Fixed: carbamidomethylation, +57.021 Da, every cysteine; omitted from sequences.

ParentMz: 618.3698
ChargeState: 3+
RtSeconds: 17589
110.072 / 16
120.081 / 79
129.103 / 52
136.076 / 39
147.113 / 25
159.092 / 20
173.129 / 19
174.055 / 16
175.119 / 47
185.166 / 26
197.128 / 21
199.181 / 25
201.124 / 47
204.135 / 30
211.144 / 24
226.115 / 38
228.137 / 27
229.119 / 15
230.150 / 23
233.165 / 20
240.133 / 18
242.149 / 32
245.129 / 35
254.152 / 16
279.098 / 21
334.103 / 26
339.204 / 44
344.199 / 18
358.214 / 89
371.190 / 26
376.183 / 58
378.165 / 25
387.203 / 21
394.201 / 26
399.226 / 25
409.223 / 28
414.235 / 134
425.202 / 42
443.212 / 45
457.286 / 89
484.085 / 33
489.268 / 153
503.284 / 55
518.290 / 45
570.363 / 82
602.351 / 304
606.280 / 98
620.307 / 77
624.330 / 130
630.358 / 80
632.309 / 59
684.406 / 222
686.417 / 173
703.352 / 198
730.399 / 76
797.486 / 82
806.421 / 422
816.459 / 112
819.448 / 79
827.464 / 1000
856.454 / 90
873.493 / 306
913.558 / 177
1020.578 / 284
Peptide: TKPFLVLNLPQLLGDGK (0.99)
Modified residues: none
Formula: C87H145N21O23
Explained intensity: 45%
Backbone bonds with an ion: 8 of 16
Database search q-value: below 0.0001
Observed mass: 1852.088 Da
Stretches of unproven order: T1-K2, P3-N8, P10-Q11, G14-D15
Peak labels: 120.081 (imm F); 129.103 (y1-H2O); 147.113 (y1); 204.135 (y2); 211.144 (int LP); 228.137 (int LN); 230.150 (b2); 242.149 (int QL); 245.129 (int PF); 339.204 (int LPQ); 358.214 (int PFL); 376.183 (y4); 399.226 (int LLGD); 414.235 (y8++); 489.268 (y5); 570.363 (int PFLVL); 602.351 (y6); 684.406 (int PFLVLN); 827.464 (y8); 913.558 (b8)

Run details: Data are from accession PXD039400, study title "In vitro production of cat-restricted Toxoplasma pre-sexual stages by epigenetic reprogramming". The study covers Homo sapiens and Toxoplasma gondii RH. Sample conditions: strain: RH AP2XII-1 mAID / AP2XI-2 mAID; material: infected human foreskin fibroblast cells; genotype: AP2XII-1 and AP2XI-2 conditional double knockdown (auxin-inducible degron); treatment: indole-3-acetic acid (AP2 depletion); time: 48 h; medium: DMEM with 10% fetal bovine serum. The digesting enzyme was trypsin. The peptides were measured on Q Exactive HF.